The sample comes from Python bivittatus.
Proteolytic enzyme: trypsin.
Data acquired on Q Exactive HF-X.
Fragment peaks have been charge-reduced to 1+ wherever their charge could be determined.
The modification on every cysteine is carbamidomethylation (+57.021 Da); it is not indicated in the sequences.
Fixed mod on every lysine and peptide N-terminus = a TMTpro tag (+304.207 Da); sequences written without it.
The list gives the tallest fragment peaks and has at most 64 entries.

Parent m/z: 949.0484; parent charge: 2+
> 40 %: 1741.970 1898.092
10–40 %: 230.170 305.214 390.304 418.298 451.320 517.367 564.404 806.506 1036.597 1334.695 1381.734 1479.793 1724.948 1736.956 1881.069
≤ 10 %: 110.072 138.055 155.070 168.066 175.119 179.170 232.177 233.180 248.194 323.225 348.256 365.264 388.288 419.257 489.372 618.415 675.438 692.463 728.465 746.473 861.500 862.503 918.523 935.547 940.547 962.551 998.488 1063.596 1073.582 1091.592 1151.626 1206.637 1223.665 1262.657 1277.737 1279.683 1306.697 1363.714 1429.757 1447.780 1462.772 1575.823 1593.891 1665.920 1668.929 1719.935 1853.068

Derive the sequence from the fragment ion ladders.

For precursor m/z 949.0484 and charge 2+: neutral mass 1896.082 Da.

y ions read from the C-terminal end; the starting point is water plus a proton (19.018):
y1 451.320: +432.302 = K(+304.21)
y2 564.404: +113.084 = L/I
y3 692.463: +128.059 = Q
y4 806.506: +114.043 = N
y5 935.547: +129.041 = E
y6 1036.597: +101.050 = T
y7 1151.626: +115.029 = D
y8 1279.683: +128.057 = Q
y10 1479.793: +200.110 = a gap that may be L/I + S, or T + V (this step gives no order)
Last y -> MH+ (whole peptide): 417.30 = L/I with the terminal +304.21

Reading the b ions from the N-terminus, with a proton (1.007) as the start:
b1 418.298: +417.291 = L/I with the terminal +304.21
b2 517.367: +99.069 = V
b3 618.415: +101.048 = T
b4 746.473: +128.058 = Q
b5 861.500: +115.027 = D
b6 962.551: +101.051 = T
b7 1091.592: +129.041 = E

The matched peptide reads LVTQDTENQLK and has a calculated mass of 1896.081 Da. Caveat: nothing in these steps tells L from I.

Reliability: very strong, 99%
Explained peaks: intact tag (305.214), a1+ (390.304), b1+ (418.298), y1+ (451.320), a2+ (489.372), b2+ (517.367), y2+ (564.404), b3+ (618.415), y3-NH3+ (675.438), y3+ (692.463), b4-H2O+ (728.465), b4+ (746.473), y4+ (806.506), b5+ (861.500), y5-NH3+ (918.523), y5+ (935.547), b6+ (962.551), y6+ (1036.597), a7+ (1063.596), b7-H2O+ (1073.582), b7+ (1091.592), y7+ (1151.626), y8-NH3+ (1262.657), y8+ (1279.683), y9-NH3+ (1363.714), b10-NH3+ (1429.757), y10-NH3+ (1462.772), y10+ (1479.793)